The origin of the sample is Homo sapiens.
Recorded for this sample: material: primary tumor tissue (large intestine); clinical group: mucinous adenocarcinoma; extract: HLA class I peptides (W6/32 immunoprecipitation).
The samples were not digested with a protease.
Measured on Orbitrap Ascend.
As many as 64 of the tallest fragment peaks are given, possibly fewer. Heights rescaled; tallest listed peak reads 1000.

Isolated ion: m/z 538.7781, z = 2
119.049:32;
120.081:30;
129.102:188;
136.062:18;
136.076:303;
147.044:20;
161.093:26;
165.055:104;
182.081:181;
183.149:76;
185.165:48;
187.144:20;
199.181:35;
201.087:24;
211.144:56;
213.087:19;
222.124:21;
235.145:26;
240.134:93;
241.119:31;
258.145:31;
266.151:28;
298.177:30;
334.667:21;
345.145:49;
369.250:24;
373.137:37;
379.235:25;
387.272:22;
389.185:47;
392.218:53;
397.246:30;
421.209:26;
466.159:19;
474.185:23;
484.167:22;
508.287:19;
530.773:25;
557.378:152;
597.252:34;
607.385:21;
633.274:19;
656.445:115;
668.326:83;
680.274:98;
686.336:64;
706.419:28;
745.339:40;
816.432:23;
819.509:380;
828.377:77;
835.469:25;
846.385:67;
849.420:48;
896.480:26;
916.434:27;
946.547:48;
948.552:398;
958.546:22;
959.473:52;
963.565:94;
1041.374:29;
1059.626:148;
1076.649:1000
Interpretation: KEMPMQTLV
Confidence: probable, 90%
PTMs: none
Molecular formula: C46H81N11O14S2
Calculated mass: 1075.5406 Da
Precursor mass error: +1.0 ppm
Measured neutral mass: 1075.542 Da
Peak identities:
119.049:32 (?);
120.081:30 (?);
129.102:188 (?);
136.062:18 (?);
136.076:303 (?);
147.044:20 (?);
161.093:26 (?);
165.055:104 (?);
182.081:181 (?);
183.149:76 (?);
185.165:48 (?);
187.144:20 (?);
199.181:35 (?);
201.087:24 (?);
211.144:56 (?);
213.087:19 (?);
222.124:21 (?);
235.145:26 (?);
240.134:93 (b2-H2O);
241.119:31 (b2-NH3);
258.145:31 (b2);
266.151:28 (?);
298.177:30 (?);
334.667:21 (?);
345.145:49 (?);
369.250:24 (?);
373.137:37 (?);
379.235:25 (?);
387.272:22 (?);
389.185:47 (b3);
392.218:53 (?);
397.246:30 (?);
421.209:26 (?);
466.159:19 (?);
474.185:23 (?);
484.167:22 (?);
508.287:19 (?);
530.773:25 (?);
557.378:152 (?);
597.252:34 (?);
607.385:21 (?);
633.274:19 (?);
656.445:115 (?);
668.326:83 (?);
680.274:98 (?);
686.336:64 (?);
706.419:28 (?);
745.339:40 (b6);
816.432:23 (?);
819.509:380 (?);
828.377:77 (b7-H2O);
835.469:25 (?);
846.385:67 (b7);
849.420:48 (?);
896.480:26 (?);
916.434:27 (?);
946.547:48 (?);
948.552:398 (?);
958.546:22 (?);
959.473:52 (b8);
963.565:94 (?);
1041.374:29 (?);
1059.626:148 (?);
1076.649:1000 (?)